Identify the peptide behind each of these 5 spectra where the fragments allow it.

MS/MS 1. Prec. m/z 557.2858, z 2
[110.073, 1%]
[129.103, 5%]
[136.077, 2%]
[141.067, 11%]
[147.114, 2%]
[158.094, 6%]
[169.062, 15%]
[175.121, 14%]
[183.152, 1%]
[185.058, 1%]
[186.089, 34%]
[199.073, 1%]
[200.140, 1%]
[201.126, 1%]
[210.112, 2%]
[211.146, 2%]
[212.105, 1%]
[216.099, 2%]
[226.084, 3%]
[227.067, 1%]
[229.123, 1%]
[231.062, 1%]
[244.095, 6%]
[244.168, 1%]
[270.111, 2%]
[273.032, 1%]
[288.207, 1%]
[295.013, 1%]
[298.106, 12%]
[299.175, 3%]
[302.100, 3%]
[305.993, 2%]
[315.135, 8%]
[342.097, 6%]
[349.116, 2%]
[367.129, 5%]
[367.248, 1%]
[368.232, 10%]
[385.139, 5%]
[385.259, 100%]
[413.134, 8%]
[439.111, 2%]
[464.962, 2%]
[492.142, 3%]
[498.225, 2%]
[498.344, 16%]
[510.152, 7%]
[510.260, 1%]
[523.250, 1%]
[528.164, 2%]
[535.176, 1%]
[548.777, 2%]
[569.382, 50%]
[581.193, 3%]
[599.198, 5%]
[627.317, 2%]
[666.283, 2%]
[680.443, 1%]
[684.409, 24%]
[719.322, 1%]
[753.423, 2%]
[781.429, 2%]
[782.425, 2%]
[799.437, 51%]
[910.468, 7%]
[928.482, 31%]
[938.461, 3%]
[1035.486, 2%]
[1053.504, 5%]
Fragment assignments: 175.121 (y1), 288.207 (y2), 385.259 (y3), 498.344 (y4), 569.382 (y5), 684.409 (y6), 799.437 (y7), 928.482 (y8), 186.089 (b2), 315.135 (b3), 367.248 (y3-18), 368.232 (y3-17), 781.429 (y7-18), 910.468 (y8-18), 169.062 (b2-17), 298.106 (b3-17), 413.134 (b4-17), 528.164 (b5-17), 599.198 (b6-17), 158.094 (a2), 548.777 (p-17^2+), 183.152 (internal IP-28), 211.146 (internal IP), 216.099 (internal NE-28), 226.084 (internal NE-18), 231.062 (internal N[Deamidated]D), 244.095 (internal NE), 302.100 (internal N[Deamidated]DA)
Candidate sequences:
#1 ANEN[Deamidated]DAIPIR (prob. 99%)

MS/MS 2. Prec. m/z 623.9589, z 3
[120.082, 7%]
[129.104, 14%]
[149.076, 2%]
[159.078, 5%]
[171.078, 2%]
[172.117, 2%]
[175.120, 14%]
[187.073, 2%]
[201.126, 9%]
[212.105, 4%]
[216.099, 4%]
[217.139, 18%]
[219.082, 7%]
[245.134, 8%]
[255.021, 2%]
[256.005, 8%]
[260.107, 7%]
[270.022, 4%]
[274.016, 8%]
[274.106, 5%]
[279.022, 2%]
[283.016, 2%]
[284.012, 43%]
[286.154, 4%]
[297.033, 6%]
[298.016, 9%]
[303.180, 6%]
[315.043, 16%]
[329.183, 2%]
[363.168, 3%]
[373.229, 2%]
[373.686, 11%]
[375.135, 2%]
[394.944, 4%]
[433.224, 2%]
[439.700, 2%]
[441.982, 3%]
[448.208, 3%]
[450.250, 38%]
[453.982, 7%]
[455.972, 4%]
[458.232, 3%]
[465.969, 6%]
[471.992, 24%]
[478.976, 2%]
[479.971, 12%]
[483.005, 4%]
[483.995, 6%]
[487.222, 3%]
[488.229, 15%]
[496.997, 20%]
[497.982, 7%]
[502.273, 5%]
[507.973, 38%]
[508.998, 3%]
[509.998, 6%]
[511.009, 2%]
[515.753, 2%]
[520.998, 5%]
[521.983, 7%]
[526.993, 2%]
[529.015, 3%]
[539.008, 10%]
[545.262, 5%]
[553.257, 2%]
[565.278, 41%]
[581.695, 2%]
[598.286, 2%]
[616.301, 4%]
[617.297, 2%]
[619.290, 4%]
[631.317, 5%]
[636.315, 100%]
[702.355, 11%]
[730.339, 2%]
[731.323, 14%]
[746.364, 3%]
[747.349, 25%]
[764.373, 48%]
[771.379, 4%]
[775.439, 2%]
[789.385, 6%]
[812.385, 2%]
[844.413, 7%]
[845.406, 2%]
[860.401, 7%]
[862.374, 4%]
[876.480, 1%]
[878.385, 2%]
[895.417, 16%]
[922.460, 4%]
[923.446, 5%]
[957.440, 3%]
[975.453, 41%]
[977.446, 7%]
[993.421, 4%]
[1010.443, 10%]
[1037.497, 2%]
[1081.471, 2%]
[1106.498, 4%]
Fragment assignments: 175.120 (y1), 303.180 (y2), 450.250 (y3), 565.278 (y4), 636.315 (y5), 764.373 (y6), 895.417 (y7), 448.208 (y7^2+), 1010.443 (y8), 245.134 (b2), 373.229 (b3), 502.273 (b4), 631.317 (b5), 702.355 (b6), 789.385 (b7), 975.453 (b9), 488.229 (b9^2+), 1106.498 (b10), 286.154 (y2-17), 433.224 (y3-17), 619.290 (y5-17), 746.364 (y6-18), 747.349 (y6-17), 373.686 (y6-18^2+), 878.385 (y7-17), 439.700 (y7-17^2+), 993.421 (y8-17), 771.379 (b7-18), 957.440 (b9-18), 217.139 (a2), 159.078 (internal AS), 187.073 (internal AD), 260.107 (internal MQ), 274.106 (internal SAD), 375.135 (internal DMQ), 120.082 (immonium F)
Candidate sequences:
#1 MLKEEASADMQADFQR (prob. 99%)

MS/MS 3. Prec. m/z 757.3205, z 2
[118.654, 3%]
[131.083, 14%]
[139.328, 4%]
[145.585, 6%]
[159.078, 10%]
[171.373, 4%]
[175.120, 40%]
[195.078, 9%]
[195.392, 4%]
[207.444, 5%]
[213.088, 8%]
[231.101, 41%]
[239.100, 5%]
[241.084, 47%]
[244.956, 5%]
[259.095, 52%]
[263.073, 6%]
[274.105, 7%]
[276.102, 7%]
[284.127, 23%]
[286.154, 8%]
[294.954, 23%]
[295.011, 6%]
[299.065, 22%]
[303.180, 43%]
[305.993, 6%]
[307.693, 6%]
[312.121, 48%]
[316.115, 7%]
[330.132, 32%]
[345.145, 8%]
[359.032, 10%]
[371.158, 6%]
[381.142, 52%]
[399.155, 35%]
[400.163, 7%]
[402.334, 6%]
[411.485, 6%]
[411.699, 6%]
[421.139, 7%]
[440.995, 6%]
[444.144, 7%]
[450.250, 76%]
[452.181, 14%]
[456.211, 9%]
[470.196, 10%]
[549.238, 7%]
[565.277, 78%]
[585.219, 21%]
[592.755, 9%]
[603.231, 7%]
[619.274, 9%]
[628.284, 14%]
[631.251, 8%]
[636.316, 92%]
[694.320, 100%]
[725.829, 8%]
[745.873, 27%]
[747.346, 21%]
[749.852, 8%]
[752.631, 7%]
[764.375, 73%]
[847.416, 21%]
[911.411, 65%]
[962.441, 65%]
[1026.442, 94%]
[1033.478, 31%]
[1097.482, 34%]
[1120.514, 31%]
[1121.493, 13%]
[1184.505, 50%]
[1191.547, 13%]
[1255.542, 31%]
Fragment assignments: 175.120 (y1), 303.180 (y2), 450.250 (y3), 565.277 (y4), 636.316 (y5), 764.375 (y6), 911.411 (y7), 456.211 (y7^2+), 1026.442 (y8), 1097.482 (y9), 549.238 (y9^2+), 1184.505 (y10), 592.755 (y10^2+), 1255.542 (y11), 628.284 (y11^2+), 259.095 (b2), 330.132 (b3), 603.231 (b6), 286.154 (y2-17), 747.346 (y6-17), 847.416 (y7-64), 962.441 (y8-64), 1033.478 (y9-64), 1120.514 (y10-64), 1191.547 (y11-64), 619.274 (y11-18^2+), 241.084 (b2-18), 312.121 (b3-18), 399.155 (b4-18), 470.196 (b5-18), 585.219 (b6-18), 231.101 (a2), 131.083 (internal AS-28), 159.078 (internal AS), 263.073 (internal DM[Oxidation]), 274.105 (internal SAD), 276.102 (internal M[Oxidation]Q), 345.145 (internal ASAD), 421.139 (internal SADM[Oxidation])
Candidate sequences:
#1 EEASADM[Oxidation]QADFQR (prob. 99%)

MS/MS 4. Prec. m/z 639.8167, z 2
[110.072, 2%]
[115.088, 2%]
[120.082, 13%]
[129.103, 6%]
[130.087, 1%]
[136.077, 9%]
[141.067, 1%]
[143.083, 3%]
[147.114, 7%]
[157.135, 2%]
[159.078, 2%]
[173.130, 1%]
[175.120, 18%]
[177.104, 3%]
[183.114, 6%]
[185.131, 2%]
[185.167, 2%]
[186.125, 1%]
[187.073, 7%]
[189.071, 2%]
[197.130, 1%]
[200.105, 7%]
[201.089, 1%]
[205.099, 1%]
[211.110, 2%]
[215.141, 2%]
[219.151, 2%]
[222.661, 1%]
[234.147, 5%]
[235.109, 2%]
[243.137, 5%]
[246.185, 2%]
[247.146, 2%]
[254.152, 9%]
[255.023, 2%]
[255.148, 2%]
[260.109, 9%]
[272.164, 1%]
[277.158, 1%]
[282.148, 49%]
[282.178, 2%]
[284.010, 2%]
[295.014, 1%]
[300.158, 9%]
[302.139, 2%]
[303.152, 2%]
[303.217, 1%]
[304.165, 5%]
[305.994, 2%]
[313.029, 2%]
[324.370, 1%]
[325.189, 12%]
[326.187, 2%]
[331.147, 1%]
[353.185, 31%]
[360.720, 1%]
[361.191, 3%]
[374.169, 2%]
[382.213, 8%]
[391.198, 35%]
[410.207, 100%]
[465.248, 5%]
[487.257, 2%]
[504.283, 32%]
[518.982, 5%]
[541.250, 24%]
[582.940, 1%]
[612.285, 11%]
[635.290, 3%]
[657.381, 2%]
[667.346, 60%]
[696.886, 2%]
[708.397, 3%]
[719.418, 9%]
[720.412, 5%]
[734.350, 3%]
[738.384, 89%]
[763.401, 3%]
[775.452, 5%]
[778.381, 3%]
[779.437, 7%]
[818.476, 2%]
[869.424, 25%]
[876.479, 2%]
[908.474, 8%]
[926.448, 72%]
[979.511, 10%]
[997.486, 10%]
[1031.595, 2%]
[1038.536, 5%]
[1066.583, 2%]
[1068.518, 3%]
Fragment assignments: 175.120 (y1), 304.165 (y2), 391.198 (y3), 504.283 (y4), 667.346 (y5), 738.384 (y6), 869.424 (y7), 926.448 (y8), 997.486 (y9), 1068.518 (y10), 211.110 (b2), 282.148 (b3), 353.185 (b4), 410.207 (b5), 541.250 (b6), 612.285 (b7), 374.169 (y3-17), 487.257 (y4-17), 183.114 (a2), 254.152 (a3), 325.189 (a4), 382.213 (a5), 115.088 (internal AA-28), 143.083 (internal AA), 189.071 (internal GM), 200.105 (internal AAG), 235.109 (internal AY), 260.109 (internal AGM), 277.158 (internal YL), 331.147 (internal AAGM), 136.077 (immonium Y)
Candidate sequences:
#1 [Gln->pyro-Glu]-QVAAGMAYLSER (prob. 99%)

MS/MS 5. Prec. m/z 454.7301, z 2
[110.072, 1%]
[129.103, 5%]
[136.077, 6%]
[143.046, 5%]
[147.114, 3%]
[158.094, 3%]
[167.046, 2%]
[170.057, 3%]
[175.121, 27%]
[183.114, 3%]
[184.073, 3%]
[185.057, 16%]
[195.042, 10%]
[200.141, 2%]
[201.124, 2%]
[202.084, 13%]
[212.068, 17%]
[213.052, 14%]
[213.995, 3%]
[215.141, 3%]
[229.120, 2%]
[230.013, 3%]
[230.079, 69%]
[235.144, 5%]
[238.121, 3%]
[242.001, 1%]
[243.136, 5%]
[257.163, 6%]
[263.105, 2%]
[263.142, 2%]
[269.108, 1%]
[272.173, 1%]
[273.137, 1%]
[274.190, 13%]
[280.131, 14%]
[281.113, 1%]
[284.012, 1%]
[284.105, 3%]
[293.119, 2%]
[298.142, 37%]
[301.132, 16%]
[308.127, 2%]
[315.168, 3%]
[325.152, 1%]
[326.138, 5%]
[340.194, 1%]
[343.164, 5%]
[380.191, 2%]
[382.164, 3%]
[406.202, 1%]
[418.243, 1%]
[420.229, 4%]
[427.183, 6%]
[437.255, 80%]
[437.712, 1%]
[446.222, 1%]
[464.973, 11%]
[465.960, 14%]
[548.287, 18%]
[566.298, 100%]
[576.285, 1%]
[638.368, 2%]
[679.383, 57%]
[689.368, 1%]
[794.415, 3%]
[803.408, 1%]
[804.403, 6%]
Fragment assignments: 175.121 (y1), 274.190 (y2), 437.255 (y3), 566.298 (y4), 679.383 (y5), 340.194 (y5^2+), 794.415 (y6), 230.079 (b2), 343.164 (b3), 158.094 (y1-17), 257.163 (y2-17), 420.229 (y3-17), 548.287 (y4-18), 212.068 (b2-18), 213.052 (b2-17), 325.152 (b3-18), 326.138 (b3-17), 202.084 (a2), 315.168 (a3), 446.222 (p-17^2+), 201.124 (internal N[Deamidated]I-28), 215.141 (internal IE-28), 229.120 (internal N[Deamidated]I), 235.144 (internal YV-28), 243.136 (internal IE), 263.142 (internal YV), 293.119 (internal EY), 406.202 (internal IEY), 136.077 (immonium Y)
Candidate sequences:
#1 NN[Deamidated]IEYVR (prob. 55%)
#2 N[Deamidated]NIEYVR (prob. 45%)
The peaks do not settle the modification site.

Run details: The sample material stems from Homo sapiens. The digest was prepared with trypsin. Fragmentation by HCD.